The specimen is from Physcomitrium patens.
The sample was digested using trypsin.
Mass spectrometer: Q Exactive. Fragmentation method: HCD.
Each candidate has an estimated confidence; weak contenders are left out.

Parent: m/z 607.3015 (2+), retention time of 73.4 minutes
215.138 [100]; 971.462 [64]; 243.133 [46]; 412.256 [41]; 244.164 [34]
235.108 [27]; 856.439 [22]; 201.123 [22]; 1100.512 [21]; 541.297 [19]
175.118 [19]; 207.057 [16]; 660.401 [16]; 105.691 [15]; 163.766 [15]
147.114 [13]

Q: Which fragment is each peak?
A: 147.114 [y1+]; 244.164 [y2+]; 412.256 [y4+]; 541.297 [y5+]; 856.439 [y8+]; 971.462 [y9+]; 1100.512 [y10+]; 243.133 [b2+]; 215.138 [a2+]

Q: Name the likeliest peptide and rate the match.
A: LEDSDIEPAPK
Conf.: 0.99